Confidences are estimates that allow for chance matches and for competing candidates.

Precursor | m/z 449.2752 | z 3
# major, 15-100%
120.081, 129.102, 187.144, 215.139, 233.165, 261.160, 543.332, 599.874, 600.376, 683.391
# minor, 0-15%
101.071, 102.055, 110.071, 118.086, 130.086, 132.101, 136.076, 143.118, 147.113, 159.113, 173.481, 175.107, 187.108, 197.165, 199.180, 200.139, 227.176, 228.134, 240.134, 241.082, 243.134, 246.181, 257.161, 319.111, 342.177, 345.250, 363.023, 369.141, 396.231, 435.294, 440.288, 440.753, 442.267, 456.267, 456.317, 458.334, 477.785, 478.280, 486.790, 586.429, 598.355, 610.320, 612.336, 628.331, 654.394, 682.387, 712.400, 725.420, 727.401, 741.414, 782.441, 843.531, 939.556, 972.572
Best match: FLIEEQKIVVK
Posterior probability: 99%
Mods: none | Chemical formula: C64H108N14O17 | Calculated mass: 1344.8017 Da | Matched intensity: 68% | Cleavages seen: 9 of 10 | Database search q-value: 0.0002 | Species: Homo sapiens | Order taken from the database: E5-Q6
Ion assignments: 101.071 (Imm-Q); 102.055 (Imm-E); 120.081 (Imm-F); 129.102 (y1-H2O); 130.086 (y1-NH3); 147.113 (y1); 199.180 (internal LI-CO); 215.139 (internal IE-CO); 227.176 (internal LI); 233.165 (a2); 243.134 (internal IE); 246.181 (y2); 257.161 (internal QK); 261.160 (b2); 345.250 (y3); 458.334 (y4); 477.785 (y8-H2O++); 478.280 (y8-NH3++); 486.790 (y8++); 543.332 (y9++); 586.429 (y5); 599.874 (y10++); 600.376 (y10++ isotope); 843.531 (y7); 972.572 (y8)

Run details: Origin (species): Homo sapiens. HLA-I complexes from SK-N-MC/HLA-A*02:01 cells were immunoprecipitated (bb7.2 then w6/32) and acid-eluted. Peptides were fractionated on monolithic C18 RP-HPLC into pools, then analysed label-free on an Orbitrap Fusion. Which protease was used? None; the peptides were measured undigested. These are HCD spectra acquired on Orbitrap Fusion.